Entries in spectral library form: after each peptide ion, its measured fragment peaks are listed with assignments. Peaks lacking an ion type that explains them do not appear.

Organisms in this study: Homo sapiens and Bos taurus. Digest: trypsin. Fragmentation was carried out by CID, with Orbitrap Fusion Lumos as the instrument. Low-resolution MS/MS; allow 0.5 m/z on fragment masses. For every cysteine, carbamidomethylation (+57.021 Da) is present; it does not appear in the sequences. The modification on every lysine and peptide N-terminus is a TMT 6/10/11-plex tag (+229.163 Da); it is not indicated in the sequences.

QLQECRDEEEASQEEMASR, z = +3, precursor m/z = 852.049
464.23 10 y4
471.33 8 b2
580.26 12 b7++
593.26 14 y5
599.38 11 b3
709.34 27 b9++
728.35 30 b4
729.34 12 b4 M+1
773.78 14 b10++
809.31 9 b11++
834.32 100 y14++
914.24 28 y15++
937.30 10 y8
981.82 9 b14++
1008.31 17 y9
1009.35 9 y9 M+1
1046.31 18 b15++
1099.27 10 y18++
1137.34 11 y10
1266.36 8 y11
Assignment confidence: 99%

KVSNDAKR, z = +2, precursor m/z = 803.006
559.42 3 a1
586.36 7 y3-NH3
587.44 20 b1
588.42 4 b1 M+1
603.40 81 y3
604.39 21 y3 M+1
658.42 3 a2
686.49 7 b2
715.87 11 b7++
718.38 5 y4
773.40 27 b3
793.89 11 precursor-H2O++
794.87 15 precursor-NH3++
887.47 6 b4
919.40 9 y6
920.40 4 y6 M+1
1001.49 6 y7-NH3
1002.47 100 b5
1003.43 41 b5 M+1
1018.43 15 y7
1019.46 6 y7 M+1
1430.68 11 b7
1431.64 7 b7 M+1
Assignment confidence: 99%

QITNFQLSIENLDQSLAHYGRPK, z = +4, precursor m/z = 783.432
471.20 32 b2
572.31 24 b3
629.23 30 y3
657.45 23 y15+++
686.28 78 y4 or b4
702.24 100 b10++
750.77 94 y11++
815.81 29 b12++ or y19+++
864.80 91 y13++
961.37 54 b6
962.33 34 b6 M+1
985.35 36 y15++
1085.38 39 y17++
Assignment confidence: 99%

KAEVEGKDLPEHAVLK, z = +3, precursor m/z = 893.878
376.20 13 y1
489.27 15 y2
587.34 9 b1
588.34 15 y3
659.32 22 y4
772.81 100 b8++
787.33 10 b3
796.37 17 y5
797.34 6 y5 M+1
829.84 31 b9++
832.89 15 y11++
942.41 16 b11++
947.37 7 y13++
1010.91 11 b12++
1015.43 17 b5
1016.47 11 b5 M+1
1022.45 40 y7
1023.44 19 y7 M+1
1046.41 10 b13++
1047.41 18 y15++
1095.88 12 b14++
1135.50 40 y8
1136.50 25 y8 M+1
1152.91 13 b15++
1544.66 12 b8
1545.65 7 b8 M+1
Assignment confidence: 99%